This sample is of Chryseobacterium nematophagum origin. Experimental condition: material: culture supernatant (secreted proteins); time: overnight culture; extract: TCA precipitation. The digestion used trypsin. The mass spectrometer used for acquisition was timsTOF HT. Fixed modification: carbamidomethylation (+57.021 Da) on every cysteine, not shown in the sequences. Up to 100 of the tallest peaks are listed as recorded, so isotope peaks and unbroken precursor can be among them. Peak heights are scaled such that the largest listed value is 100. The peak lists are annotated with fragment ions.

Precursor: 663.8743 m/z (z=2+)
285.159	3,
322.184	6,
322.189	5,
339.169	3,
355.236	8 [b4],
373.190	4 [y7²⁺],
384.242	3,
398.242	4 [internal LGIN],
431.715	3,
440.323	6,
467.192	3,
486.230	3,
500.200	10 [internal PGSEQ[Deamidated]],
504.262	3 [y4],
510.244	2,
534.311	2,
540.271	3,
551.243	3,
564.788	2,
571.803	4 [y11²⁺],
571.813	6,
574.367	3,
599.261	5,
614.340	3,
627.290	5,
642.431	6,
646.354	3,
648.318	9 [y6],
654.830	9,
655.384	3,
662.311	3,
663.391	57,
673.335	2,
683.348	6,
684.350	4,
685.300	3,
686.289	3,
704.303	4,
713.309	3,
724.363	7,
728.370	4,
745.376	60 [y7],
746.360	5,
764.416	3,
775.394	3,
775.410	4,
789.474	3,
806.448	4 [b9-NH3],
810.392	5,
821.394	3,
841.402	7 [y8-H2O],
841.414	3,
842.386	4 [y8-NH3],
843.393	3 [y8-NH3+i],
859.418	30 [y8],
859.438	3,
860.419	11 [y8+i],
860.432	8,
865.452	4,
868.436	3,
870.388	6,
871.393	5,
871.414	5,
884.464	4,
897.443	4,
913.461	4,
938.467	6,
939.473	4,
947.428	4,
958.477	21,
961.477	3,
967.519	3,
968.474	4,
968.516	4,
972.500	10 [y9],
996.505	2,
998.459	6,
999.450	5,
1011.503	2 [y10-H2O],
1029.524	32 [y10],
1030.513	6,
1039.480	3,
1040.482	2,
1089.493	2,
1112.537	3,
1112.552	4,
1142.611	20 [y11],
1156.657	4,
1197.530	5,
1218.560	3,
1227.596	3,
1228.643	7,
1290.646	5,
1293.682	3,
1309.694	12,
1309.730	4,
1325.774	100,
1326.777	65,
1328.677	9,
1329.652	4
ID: AILGINPGSEQ[Deamidated]VK
Assignment confidence: probable
Also possible: n/a
Modifications: deamidation on Q11; Matched intensity: 28%; Backbone bonds with an ion: 7 of 12; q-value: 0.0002; Measured neutral mass: 1325.734 Da